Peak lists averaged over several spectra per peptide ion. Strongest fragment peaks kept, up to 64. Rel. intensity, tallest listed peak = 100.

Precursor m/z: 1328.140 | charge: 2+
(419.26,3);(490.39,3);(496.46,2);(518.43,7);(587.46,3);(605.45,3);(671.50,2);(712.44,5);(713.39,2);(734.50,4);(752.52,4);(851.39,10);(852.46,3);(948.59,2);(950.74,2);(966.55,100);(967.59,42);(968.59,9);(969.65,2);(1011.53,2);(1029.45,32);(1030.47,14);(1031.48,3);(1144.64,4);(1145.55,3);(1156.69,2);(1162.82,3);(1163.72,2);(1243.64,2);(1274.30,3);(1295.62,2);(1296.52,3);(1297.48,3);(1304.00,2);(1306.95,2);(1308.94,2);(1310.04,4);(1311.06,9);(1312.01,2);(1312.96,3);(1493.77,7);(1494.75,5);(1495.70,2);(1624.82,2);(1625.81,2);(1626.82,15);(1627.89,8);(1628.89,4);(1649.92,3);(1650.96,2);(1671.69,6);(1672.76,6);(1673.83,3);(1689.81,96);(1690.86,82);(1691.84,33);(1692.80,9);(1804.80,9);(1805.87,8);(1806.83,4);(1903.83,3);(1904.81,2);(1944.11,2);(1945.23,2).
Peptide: (itraq8)-NVSFVDPVYSVDSTESEFSSR - 0.99
Modifications: an iTRAQ 8-plex tag on the N-terminus | Chemical formula: C109[13C]7H175N28[15N]O42 | Bonds covered: 10 of 20
Fragment ions:
b6: 966.55
y15: 1689.81
y15 13C: 1690.86
b6 13C: 967.59
y9: 1029.45
b12: 1626.82
y9 13C: 1030.47
b5: 851.39
y16: 1804.80
y16 13C: 1805.87
b12 13C: 1627.89
b2: 518.43
y15-H2O: 1671.69
y6: 712.44
b4: 752.52
b4-H2O: 734.50
b3: 605.45
b5 13C: 852.46
b1: 419.26
b3-H2O: 587.46
a2: 490.39
b8: 1162.82
y17: 1903.83
b8 13C: 1163.72
b15: 1944.11
y17 13C: 1904.81
y4: 496.46
b6-H2O: 948.59
y9-H2O: 1011.53
y6 13C: 713.39
b15 13C: 1945.23

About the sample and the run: The sample under study is from Arabidopsis thaliana. Fragmentation was done with CID. Expect fragment mass errors of up to 0.5 m/z.